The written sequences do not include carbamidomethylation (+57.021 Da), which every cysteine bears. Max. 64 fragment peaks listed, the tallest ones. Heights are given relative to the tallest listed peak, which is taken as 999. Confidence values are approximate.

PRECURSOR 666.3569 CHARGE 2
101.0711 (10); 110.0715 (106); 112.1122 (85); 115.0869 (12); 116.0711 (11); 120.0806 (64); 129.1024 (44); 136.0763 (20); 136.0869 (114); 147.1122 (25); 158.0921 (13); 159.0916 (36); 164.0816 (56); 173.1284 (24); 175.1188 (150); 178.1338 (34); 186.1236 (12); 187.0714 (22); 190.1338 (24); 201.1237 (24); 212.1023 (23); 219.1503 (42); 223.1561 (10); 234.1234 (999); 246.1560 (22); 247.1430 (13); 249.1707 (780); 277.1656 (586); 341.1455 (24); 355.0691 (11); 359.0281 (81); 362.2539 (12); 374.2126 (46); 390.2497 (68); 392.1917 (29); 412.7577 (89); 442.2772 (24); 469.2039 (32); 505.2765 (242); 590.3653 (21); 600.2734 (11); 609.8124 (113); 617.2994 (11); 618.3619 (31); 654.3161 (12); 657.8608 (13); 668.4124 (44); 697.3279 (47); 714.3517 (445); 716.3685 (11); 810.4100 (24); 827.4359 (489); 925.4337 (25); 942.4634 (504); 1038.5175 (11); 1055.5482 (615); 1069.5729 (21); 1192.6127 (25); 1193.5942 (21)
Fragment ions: 175.1188 = y1; 246.1560 = y2; 374.2126 = y3; 617.2994 = y5; 714.3517 = y6; 827.4359 = y7; 942.4634 = y8; 1055.5482 = y9; 1192.6127 = y10; 277.1656 = b2; 390.2497 = b3; 505.2765 = b4; 618.3619 = b5; 158.0921 = y1-17; 600.2734 = y5-17; 697.3279 = y6-17; 810.4100 = y7-17; 925.4337 = y8-17; 1038.5175 = y9-17; 112.1122 = a1; 249.1707 = a2; 362.2539 = a3; 590.3653 = a5; 212.1023 = internal PN; 341.1455 = internal PNE; 469.2039 = internal PNEQ; 101.0711 = imm(Q); 110.0715 = imm(H)
Shortlist:
1. [+26.0157]-IHIDLPNEQAR | probable
Modifications: an acetaldehyde adduct on the N-terminus
Precursor mass error: -0.1 ppm
Organism: Homo sapiens
Measured neutral mass: 1330.699 Da
Stretches of unproven order: N7-E8

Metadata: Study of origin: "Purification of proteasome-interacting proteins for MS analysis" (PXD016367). Sample species: Homo sapiens. Sample details: strain: HCT116; material: cells; genotype: PSMD6-EGFP-3xFLAG knock-in (homozygous); treatment: formaldehyde cross-linking 0.2%; extract: anti-FLAG pull-down, FLAG peptide elution. Digestion protease: trypsin. Data were collected with HCD fragmentation on Q Exactive.